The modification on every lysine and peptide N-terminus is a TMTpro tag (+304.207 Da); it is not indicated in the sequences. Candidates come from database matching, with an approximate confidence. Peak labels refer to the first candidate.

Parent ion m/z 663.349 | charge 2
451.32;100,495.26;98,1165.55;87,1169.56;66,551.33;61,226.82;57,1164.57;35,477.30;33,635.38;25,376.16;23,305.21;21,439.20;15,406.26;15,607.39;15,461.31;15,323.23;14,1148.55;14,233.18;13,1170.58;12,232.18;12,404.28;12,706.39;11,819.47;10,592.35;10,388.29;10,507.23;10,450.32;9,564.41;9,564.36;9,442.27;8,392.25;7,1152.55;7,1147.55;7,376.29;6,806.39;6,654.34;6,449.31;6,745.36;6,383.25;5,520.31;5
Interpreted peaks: y4 at 507.23, y6 +WL at 806.39, b1 +S at 392.25, b2 +Q at 520.31, b3 +W at 706.39, b4 +L at 819.47, y2-NH3 at 376.16, parent-H2O 2+ at 654.34, intact tag at 305.21
ID: SQWLGGW[Dioxidation]R (40%)

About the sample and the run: Enzyme used for proteolysis: trypsin. The instrument was Orbitrap Fusion Lumos.